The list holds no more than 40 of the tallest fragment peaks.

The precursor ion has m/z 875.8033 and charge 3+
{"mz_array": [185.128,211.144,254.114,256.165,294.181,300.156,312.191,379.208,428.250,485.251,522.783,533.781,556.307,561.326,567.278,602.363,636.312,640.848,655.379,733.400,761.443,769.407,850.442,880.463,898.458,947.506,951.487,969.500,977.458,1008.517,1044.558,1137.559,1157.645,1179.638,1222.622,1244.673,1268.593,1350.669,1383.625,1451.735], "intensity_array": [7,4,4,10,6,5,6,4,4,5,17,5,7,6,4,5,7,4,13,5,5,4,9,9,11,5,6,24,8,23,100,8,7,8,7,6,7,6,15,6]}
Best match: LSVQQVGGEAPLTTSLPADTVTLAEK [secure, 99%]
Mods: none
Chemical formula: C114H193N29O41
Calculated monoisotopic mass: 2624.3909 Da
Error: -1.1 ppm
Intensity explained: 61%
Cleavages seen: 12 of 25
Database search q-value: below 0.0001
Taxon: Paracoccus denitrificans
Neutral mass: 2624.388 Da
Interpreted peaks: {"185.128": "int LA", "211.144": "int PL", "294.181": "int PLT-H2O", "312.191": "int PLT", "428.250": "b4", "522.783": "y10++", "556.307": "b5", "561.326": "y5", "655.379": "b6", "761.443": "y7", "898.458": "b9", "947.506": "y9", "951.487": "b10-H2O", "969.500": "b10", "1044.558": "y10", "1157.645": "y11", "1179.638": "b12", "1244.673": "y12", "1451.735": "b15-NH3"}
Apparently also in the isolation window: GLETGADVQFMGLTVGR (2+, m/z 875.94): b3 300.156, y6 602.363, y7 733.400, y11 1222.622

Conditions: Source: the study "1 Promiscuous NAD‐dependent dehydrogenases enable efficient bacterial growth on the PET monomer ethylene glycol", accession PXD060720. Species sampled: Paracoccus denitrificans SD1. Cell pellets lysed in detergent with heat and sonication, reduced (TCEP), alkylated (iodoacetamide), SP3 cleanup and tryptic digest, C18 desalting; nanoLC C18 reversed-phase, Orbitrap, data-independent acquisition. Enzymatic digestion was performed using trypsin. The instrument was Orbitrap Exploris 480, and the fragmentation method was HCD.